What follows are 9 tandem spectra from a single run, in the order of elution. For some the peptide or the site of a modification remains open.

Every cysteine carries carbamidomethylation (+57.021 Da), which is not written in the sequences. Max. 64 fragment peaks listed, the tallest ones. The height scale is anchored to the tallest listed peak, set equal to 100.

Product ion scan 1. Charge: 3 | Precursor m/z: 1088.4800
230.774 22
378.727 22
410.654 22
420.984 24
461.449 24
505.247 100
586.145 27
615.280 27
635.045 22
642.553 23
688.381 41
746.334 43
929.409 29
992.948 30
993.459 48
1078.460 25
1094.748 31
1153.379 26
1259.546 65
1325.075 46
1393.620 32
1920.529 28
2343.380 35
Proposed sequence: DKYAHMSGWSDASIPSGN[Deamidated]FSDGAGSRENYR
Match probability: 0.55
Observed mass: 3262.418 Da
Peak assignments:
505.247 y9 2+
746.334 b6
993.459 y19 2+
1259.546 y24 2+
1325.075 y25 2+
1393.620 y26 2+

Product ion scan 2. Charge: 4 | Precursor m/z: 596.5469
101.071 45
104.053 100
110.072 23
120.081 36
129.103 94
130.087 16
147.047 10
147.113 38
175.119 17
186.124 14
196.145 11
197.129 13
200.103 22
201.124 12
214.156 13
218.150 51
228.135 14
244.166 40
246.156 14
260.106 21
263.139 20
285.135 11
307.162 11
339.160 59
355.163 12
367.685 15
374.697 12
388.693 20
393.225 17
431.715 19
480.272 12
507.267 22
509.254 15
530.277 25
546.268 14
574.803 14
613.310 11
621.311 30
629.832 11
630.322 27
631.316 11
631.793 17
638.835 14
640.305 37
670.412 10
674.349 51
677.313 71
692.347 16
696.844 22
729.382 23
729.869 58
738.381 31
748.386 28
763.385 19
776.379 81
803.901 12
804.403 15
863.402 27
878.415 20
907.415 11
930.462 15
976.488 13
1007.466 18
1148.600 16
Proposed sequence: MREIM[Oxidation]VMQAQSCDLKDLVAK at M+1
Match probability: 0.70
Runners-up: M[Oxidation]REIMVMQAQSCDLKDLVAK at M+1 (prob. 0.20)
The peaks do not settle the modification site.
Observed mass: 2382.158 Da (M+1 peak)
Peak assignments for the first candidate:
101.071 imm(Q)
104.053 imm(M)
129.103 y1-H2O
130.087 y1-NH3
147.113 y1
200.103 int(QA)
201.124 y2-NH3
218.150 y2
260.106 int(MQ)
339.160 b5 2+
388.693 b6 2+
530.277 b4
546.268 int(REIM[Oxidation])
574.803 y10 2+
613.310 b5-CH4SO
629.832 y11-H2O 2+
630.322 y11-NH3 2+
638.835 y11 2+
674.349 y12 2+
677.313 b5
729.382 y13-H2O 2+
729.869 y13-NH3 2+
738.381 y13 2+
748.386 a6
776.379 b6
803.901 y14 2+
804.403 y14 2+ iso1
907.415 b7
1148.600 y10

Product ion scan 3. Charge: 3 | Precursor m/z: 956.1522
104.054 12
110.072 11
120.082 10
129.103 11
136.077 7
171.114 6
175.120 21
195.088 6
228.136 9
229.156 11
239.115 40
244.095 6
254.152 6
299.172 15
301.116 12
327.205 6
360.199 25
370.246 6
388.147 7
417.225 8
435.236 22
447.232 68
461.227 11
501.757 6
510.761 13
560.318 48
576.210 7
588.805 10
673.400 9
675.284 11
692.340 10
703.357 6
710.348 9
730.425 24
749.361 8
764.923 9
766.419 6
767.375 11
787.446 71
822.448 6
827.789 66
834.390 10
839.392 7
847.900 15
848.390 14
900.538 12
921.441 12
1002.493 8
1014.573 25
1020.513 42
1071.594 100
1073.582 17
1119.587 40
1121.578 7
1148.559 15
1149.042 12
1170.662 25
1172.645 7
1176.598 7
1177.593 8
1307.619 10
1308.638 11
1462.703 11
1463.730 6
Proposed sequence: HTPVSTSGPGVVGMSGNEVGGGLGGIISGQR at M+2
Match probability: 0.98
Modifications: none; Formula: C119H198N38O42S; Calculated mass: 2863.4247 Da; Explained intensity: 72%; Observed mass: 2865.435 Da (M+2 peak)
Peak assignments:
104.054 imm(M)
110.072 imm(H)
171.114 int(GL)
175.120 y1
228.136 int(GGL)
239.115 b2
244.095 int(NE)
254.152 int(PGV)
301.116 int(GNE)
360.199 y3
388.147 int(SGNE)
417.225 b4-H2O
435.236 b4
447.232 y4
461.227 b10 2+
501.757 b11-H2O 2+
510.761 b11 2+
560.318 y5
588.805 b13 2+
673.400 y6
692.340 b7-H2O
710.348 b7
730.425 y7
749.361 b8-H2O
767.375 b8
787.446 y8
839.392 b18-NH3 2+
847.900 b18 2+
900.538 y9
921.441 b10
1014.573 y11
1020.513 b11
1071.594 y12
1119.587 b12
1121.578 y25 2+
1170.662 y13
1176.598 b13
1177.593 b13 iso1

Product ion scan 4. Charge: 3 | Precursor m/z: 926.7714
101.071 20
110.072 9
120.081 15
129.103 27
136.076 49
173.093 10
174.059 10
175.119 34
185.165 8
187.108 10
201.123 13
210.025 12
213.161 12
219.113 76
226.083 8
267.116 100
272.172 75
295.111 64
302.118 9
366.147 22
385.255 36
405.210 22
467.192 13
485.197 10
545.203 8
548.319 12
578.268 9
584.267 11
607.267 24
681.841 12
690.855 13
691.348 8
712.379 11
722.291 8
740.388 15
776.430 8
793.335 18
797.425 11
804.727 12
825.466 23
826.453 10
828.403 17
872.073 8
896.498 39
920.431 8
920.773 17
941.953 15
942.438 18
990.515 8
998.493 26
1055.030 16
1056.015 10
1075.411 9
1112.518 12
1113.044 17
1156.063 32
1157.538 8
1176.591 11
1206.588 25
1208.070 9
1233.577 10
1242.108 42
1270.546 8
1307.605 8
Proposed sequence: YMATSDLLNELQKDSFKADSDTER at M+1
Match probability: 0.99
Modifications: none; Formula: C117H185N31O45S; Calculated mass: 2776.2862 Da; Explained intensity: 53%; Observed mass: 2777.292 Da (M+1 peak)
Peak assignments:
101.071 imm(Q)
120.081 imm(F)
136.076 imm(Y)
173.093 int(AT)
175.119 y1
267.116 a2
295.111 b2
366.147 b3
405.210 y3
467.192 b4
578.268 y10 2+
607.267 y5
722.291 y6
793.335 y7
804.727 y21 3+
828.403 y22 3+
920.431 parent-H2O 3+
920.773 parent-NH3 3+
941.953 y16 2+
998.493 y17 2+
1055.030 y18 2+
1112.518 y19 2+
1156.063 y20 2+
1206.588 y21 2+
1233.577 b11-H2O
1242.108 y22 2+
1270.546 y11
1307.605 y23 2+

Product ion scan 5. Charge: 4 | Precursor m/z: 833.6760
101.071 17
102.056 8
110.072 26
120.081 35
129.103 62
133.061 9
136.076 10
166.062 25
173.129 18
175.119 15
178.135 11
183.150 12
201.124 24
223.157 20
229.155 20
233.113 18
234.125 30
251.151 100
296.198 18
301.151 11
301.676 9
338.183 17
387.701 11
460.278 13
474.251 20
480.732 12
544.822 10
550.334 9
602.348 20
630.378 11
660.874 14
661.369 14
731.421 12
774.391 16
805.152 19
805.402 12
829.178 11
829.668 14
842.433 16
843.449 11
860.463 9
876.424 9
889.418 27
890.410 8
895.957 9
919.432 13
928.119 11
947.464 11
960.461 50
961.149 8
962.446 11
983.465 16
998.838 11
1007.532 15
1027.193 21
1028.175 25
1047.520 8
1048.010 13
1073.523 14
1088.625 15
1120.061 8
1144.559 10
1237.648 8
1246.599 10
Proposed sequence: LHSLVTEEDLVKQSTQFETAIADGDKPAMR at M+2
Match probability: 0.90
Modifications: none; Formula: C143H233N39O50S; Calculated mass: 3328.6609 Da; Explained intensity: 51%; Observed mass: 3330.675 Da (M+2 peak)
Peak assignments:
101.071 imm(Q)
102.056 imm(E)
110.072 imm(H)
120.081 imm(F)
173.129 int(SL-CO)
175.119 y1
201.124 int(SL)
223.157 a2
251.151 b2
301.151 int(GDK)
301.676 y5 2+
338.183 b3
387.701 y7 2+
474.251 y4
480.732 y9 2+
550.334 b5
602.348 y5
774.391 y7
889.418 y8
895.957 b16-H2O 2+
919.432 y17 2+
960.461 y9
983.465 y18 2+
1027.193 y28 3+
1047.520 y19 2+
1073.523 y10
1120.061 b20-H2O 2+
1144.559 y11

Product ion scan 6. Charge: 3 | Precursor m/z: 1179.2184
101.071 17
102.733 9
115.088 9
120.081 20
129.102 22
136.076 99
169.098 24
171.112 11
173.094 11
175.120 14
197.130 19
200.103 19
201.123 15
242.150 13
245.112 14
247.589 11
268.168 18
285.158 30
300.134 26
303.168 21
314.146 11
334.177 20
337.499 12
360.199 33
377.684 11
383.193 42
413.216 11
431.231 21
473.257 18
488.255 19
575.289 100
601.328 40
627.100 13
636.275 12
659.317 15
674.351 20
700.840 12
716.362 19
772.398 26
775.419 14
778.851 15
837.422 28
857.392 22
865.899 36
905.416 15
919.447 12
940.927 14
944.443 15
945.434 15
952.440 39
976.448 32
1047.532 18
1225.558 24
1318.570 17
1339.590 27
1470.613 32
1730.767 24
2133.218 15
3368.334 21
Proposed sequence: GKGMVDALFQGATGM[Oxidation]GTQNAIMNSWDYVSQGQR at M+1
Match probability: 0.85
Modifications: oxidation on M15; Formula: C149H232N44O50S3; Calculated mass: 3533.6126 Da; Explained intensity: 48%; Observed mass: 3534.633 Da (M+1 peak)
Peak assignments:
101.071 imm(Q)
120.081 imm(F)
136.076 imm(Y)
169.098 b2-NH3
175.120 y1
314.146 int(QNA)
360.199 y3
473.257 b5
488.255 y4
575.289 y5
659.317 b7
674.351 y6
772.398 b8
837.422 y7
940.927 b19 2+
952.440 y8
976.448 b20 2+
1047.532 b10
1225.558 y10
1339.590 y11
1730.767 y32-NH3 2+

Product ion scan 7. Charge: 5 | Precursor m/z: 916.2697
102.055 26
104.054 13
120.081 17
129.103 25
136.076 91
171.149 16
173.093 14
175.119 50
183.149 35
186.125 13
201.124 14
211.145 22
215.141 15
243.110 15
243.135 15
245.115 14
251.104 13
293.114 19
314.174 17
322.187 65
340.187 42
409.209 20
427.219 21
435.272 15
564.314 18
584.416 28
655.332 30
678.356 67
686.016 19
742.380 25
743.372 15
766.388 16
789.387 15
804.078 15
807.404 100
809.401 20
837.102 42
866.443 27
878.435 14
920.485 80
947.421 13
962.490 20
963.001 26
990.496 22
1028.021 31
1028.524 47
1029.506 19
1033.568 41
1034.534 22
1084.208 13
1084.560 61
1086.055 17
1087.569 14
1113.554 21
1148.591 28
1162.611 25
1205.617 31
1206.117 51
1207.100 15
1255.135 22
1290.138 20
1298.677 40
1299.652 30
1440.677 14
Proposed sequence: KKTLLPDANYSVEQHQAMIGANVSPIESLDYELIENELFR at M+2
Match probability: 0.98
Modifications: none; Formula: C203H320N52O66S; Calculated mass: 4574.3003 Da; Explained intensity: 78%; Observed mass: 4576.312 Da (M+2 peak)
Peak assignments:
102.055 imm(E)
104.054 imm(M)
120.081 imm(F)
129.103 b2 2+
136.076 imm(Y)
175.119 y1
183.149 int(LP-CO)
201.124 int(SL)
211.145 int(LP)
215.141 int(TL)
243.110 int(GAN)
243.135 int(IE)
251.104 int(YS)
293.114 int(YE)
322.187 y2
340.187 int(PIE)
427.219 int(SPIE)
435.272 y3
564.314 y4
584.416 b5
655.332 int(PIESLD)
678.356 y5
742.380 b20 3+
789.387 y6-H2O
804.078 b22 3+
807.404 y6
837.102 b23 3+
920.485 y7
962.490 b17 2+
990.496 y16 2+
1028.021 b18 2+
1028.524 b18 2+ iso1
1033.568 y8
1084.208 b30 3+
1084.560 b19 2+
1148.591 b21 2+
1162.611 y9
1205.617 b22 2+
1206.117 b22 2+ iso1
1255.135 b23 2+
1290.138 b24-NH3 2+
1298.677 b24 2+

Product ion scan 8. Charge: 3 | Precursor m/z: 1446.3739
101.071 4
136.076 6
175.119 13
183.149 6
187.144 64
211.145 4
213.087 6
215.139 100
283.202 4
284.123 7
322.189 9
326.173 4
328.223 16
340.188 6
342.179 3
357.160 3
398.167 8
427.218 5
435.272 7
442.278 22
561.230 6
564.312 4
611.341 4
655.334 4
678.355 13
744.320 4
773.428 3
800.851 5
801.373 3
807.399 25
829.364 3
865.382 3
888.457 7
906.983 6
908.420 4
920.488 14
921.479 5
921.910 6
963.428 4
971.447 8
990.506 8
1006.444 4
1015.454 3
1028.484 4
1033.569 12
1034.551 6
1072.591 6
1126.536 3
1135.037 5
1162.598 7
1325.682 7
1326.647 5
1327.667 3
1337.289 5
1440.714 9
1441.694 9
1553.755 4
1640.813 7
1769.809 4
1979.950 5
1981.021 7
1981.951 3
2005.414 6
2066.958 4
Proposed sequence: TLLPDANYSVEQHQAM[Oxidation]IGAN[Deamidated]VSPIESLDYELIENELFR at M+1
Match probability: 0.20
Runners-up: TLLPDANYSVEQHQ[Deamidated]AM[Oxidation]IGANVSPIESLDYELIENELFR at M+1 (prob. 0.20); TLLPDANYSVEQHQAM[Oxidation]IGANVSPIESLDYELIENELFR at M+2 (prob. 0.20); TLLPDANYSVEQ[Deamidated]HQAM[Oxidation]IGANVSPIESLDYELIENELFR at M+1 (prob. 0.15)
The 1 Da shift has two readings: isotope or deamidation.
Observed mass: 4336.100 Da (M+1 peak)
Peak assignments for the first candidate:
101.071 imm(Q)
136.076 imm(Y)
175.119 y1
183.149 int(LP-CO)
187.144 a2
211.145 int(LP)
213.087 int(PD)
215.139 b2
284.123 int(PDA)
322.189 y2
326.173 int(LPD)
328.223 b3
340.188 int(PIE)
398.167 int(PDAN)
427.218 int(SPIE)
435.272 y3
561.230 int(PDANY)
564.312 y4
611.341 b6
655.334 int(PIESLD)
678.355 y5
807.399 y6
888.457 b8
920.488 y7
990.506 y16 2+
1028.484 b19 2+
1033.569 y8
1126.536 b21-H2O 2+
1162.598 y9
1325.682 y10
1326.647 y23-NH3 2+
1440.714 y11
1553.755 y12
1640.813 y13

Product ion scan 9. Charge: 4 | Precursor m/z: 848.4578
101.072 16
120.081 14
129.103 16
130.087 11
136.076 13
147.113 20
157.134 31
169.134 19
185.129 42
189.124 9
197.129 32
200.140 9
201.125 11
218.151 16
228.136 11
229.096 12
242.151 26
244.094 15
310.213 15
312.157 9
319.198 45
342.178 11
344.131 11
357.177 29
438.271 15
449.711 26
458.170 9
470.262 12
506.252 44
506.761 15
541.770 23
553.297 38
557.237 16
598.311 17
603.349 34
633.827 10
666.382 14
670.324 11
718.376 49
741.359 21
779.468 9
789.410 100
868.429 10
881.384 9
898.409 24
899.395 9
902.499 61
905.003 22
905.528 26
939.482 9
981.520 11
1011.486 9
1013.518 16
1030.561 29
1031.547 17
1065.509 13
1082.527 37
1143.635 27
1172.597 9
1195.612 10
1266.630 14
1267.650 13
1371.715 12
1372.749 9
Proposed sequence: LAPMDNVLNNLALSDPVLQDILQLADGNITAK at M+1
Match probability: 0.90
Modifications: none; Formula: C148H249N39O49S; Calculated mass: 3388.7912 Da; Explained intensity: 72%; Observed mass: 3389.802 Da (M+1 peak)
Peak assignments:
101.072 imm(Q)
129.103 y1-H2O
130.087 y1-NH3
147.113 y1
157.134 a2
169.134 int(PV-CO)
185.129 b2
197.129 int(PV)
200.140 y2-H2O
201.125 y2-NH3
218.151 y2
228.136 int(LN)
242.151 int(LQ)
244.094 int(QD)
310.213 int(PVL)
312.157 int(DPV)
319.198 y3
342.178 int(LNN)
357.177 int(LQD)
438.271 int(PVLQ)
458.170 int(PMDN)
470.262 int(LQDI)
553.297 int(PVLQD)
557.237 int(PMDNV)
603.349 y6
666.382 int(PVLQDI)
670.324 int(PMDNVL)
718.376 y7
741.359 b7
789.410 y8
902.499 y9
905.003 y17 2+
1013.518 y10-NH3
1030.561 y10
1065.509 b10-NH3
1082.527 b10
1143.635 y11
1195.612 b11
1266.630 b12

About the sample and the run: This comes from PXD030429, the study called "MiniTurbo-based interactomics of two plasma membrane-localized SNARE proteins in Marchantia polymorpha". The sample was obtained from Marchantia polymorpha. The study sets up miniTurbo-based proximity biotin labelling in the liverwort Marchantia polymorpha, using the plasma membrane SNARE proteins MpSYP12A and MpSYP13B as baits. Streptavidin pulldowns are compared with a Myc co-immunoprecipitation approach to identify candidate interactors of each SNARE. Proteolytic enzyme: trypsin. Setup: Q Exactive, HCD.